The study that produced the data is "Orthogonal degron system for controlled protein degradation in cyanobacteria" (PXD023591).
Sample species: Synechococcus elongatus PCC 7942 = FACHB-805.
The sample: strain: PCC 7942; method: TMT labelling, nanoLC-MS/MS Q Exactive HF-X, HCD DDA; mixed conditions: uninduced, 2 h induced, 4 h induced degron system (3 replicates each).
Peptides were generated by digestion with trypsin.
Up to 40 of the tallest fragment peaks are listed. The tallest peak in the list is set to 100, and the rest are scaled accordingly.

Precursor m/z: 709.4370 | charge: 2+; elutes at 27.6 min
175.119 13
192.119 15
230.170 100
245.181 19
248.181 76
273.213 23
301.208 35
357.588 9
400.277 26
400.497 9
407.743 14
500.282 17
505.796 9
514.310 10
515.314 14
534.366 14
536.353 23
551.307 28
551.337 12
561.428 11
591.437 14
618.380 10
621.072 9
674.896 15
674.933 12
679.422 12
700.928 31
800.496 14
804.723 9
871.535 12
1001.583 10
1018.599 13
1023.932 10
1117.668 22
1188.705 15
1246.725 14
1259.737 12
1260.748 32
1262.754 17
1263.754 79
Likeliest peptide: [TMT6plex]-AVFAGGPGK[TMT6plex]R
Reliability: 0.99
Could also be: nothing close
Theoretical neutral mass: 1416.8607 Da
Intensity explained: 37%
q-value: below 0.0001
Protein's organism: Synechococcus elongatus
Precursor neutral mass: 1416.859 Da
Order not fixed by the main ion series: G5-K9
Marked peaks:
230.170  tag ion
301.208  b1
700.928  precursor-NH3^2+
400.277  b2
273.213  a1
1117.668  y9
800.496  y6
1018.599  y8
175.119  y1
871.535  y7
618.380  b4
1001.583  y8-NH3